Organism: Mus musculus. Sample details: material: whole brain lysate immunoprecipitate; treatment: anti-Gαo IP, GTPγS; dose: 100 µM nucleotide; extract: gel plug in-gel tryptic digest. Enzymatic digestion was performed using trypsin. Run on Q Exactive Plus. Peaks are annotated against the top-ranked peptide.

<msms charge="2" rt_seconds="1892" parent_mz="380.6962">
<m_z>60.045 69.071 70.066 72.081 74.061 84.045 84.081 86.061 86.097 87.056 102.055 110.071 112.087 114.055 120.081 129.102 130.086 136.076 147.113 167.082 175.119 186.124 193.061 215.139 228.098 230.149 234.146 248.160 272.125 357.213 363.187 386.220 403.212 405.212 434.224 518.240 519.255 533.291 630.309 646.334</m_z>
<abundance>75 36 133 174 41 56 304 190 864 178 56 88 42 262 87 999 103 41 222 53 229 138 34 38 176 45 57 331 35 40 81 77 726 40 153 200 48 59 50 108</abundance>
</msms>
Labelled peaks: immonium V 72.081, immonium T 74.061, immonium K-NH3 84.081, a1 86.061, immonium N 87.056, b1 114.055, y1-H2O 129.102, y1-NH3 130.086, y1 147.113, b2 228.098, y2-H2O 230.149, y2 248.160, y3 363.187, y4 434.224, y5 533.291, y6-NH3 630.309
Potential peptides:
* (+42.01)-ANVADTK (0.99)
PTMs: acetylation on the N-terminus
Theoretical neutral mass: 759.3763 Da
Bonds covered: 6 of 6
Protein: DnaJ homolog subfamily A member 2 (Dnaja2, Q9QYJ0)
Position in protein: 2-8
Precursor neutral mass: 759.378 Da
Residues whose order the peaks leave open: none